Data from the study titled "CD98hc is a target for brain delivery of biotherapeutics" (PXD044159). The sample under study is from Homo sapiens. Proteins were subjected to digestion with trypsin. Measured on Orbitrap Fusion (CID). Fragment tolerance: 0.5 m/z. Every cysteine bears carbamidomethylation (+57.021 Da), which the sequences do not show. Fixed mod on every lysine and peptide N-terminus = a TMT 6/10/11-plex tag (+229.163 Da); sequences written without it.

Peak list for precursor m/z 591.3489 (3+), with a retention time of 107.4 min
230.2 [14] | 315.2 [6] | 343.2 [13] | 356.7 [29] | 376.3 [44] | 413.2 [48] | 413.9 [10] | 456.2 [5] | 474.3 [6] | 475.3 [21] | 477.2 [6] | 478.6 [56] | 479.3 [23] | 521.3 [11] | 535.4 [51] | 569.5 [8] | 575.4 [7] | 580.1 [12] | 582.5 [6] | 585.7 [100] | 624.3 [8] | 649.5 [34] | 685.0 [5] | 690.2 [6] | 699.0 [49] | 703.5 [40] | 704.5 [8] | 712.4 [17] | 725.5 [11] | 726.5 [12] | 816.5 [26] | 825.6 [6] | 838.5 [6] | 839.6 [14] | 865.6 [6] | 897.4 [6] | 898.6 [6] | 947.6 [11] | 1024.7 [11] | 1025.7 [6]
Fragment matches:
y1 +K 376.3
y2 +V 475.3
y4 +NN 703.5
y5 +I 816.5
y6 +M 947.6
y6^2+ 474.3
b3 +TIM 575.4
b4 +H 712.4
b4^2+ 356.7
b5 +L 825.6
b5^2+ 413.2
b6^2+ +M 478.6
b7^2+ +I 535.4
b9^2+ +NN 649.5
b10^2+ +V 699.0
precursor-H2O^3+ 585.7
y4 iso1 704.5
Interpretation: TIMHLMINNVK (high, 99%)
Modifications: only the fixed ones | Formula: C73[13C]8H140N18[15N]2O19S2 | Theoretical neutral mass: 1771.0254 Da | Mass error: -0.3 ppm | Bonds covered: 7 of 10 | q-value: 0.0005 | Source protein: Dynamin-3 (DNM3, Q9UQ16) | Protein positions: 684-694 | Protein's organism: Homo sapiens | Order not fixed by the main ion series: T1-M3